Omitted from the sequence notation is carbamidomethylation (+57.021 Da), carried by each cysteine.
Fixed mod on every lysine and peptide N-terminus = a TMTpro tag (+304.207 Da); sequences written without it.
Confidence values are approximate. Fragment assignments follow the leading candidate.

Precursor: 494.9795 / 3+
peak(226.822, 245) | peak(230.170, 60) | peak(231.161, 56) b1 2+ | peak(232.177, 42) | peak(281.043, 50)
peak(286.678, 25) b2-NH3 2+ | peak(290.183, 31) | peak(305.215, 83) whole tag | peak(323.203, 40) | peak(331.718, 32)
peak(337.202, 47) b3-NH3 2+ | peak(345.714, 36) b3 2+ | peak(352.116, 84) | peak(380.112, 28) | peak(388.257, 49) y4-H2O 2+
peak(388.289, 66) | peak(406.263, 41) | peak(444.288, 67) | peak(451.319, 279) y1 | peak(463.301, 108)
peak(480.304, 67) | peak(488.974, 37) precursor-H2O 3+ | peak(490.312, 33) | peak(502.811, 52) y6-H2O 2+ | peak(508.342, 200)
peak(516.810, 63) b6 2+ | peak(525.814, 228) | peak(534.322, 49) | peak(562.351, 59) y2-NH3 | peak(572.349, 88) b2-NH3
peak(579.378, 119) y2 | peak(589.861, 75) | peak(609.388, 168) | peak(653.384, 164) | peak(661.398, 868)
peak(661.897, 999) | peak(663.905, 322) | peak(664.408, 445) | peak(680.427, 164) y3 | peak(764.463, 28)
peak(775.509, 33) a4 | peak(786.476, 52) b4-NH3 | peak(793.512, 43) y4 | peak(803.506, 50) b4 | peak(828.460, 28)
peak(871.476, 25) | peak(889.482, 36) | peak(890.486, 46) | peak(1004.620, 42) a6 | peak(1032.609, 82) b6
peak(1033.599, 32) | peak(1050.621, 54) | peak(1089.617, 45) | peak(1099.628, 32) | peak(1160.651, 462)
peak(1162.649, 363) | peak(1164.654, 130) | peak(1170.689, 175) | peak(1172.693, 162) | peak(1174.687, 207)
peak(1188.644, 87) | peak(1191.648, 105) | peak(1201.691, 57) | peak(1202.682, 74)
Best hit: RQTLTQK - 0.98
Modified residues: only the fixed ones
Elemental formula: C52[13C]14H117N15[15N]4O18
Calculated mass: 1481.9175 Da
Mass error: -0.6 ppm
Share of listed intensity explained: 18%
Bonds covered: 5 of 6
Source protein: HAS ABC exporter outer membrane component (has, Q6MKZ8)
Location: 346-352
Organism: Bdellovibrio bacteriovorus
Precursor neutral mass: 1481.917 Da
Stretches of unproven order: Q2-T3

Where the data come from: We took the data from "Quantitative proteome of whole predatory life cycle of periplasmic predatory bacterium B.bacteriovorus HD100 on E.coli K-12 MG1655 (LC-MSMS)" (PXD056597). The sample analysed here came from Bdellovibrio bacteriovorus HD100. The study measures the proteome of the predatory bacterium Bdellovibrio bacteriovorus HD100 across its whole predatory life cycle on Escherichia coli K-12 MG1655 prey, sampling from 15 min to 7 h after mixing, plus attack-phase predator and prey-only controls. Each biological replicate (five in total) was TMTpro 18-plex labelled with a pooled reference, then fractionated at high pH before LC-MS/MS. Experimental condition: strain: HD100 and K-12 MG1655; material: cell pellet; genotype: wild type; medium: Ca/HEPES buffer. Digestion: trypsin. Mass spectrometer: Orbitrap Fusion Lumos.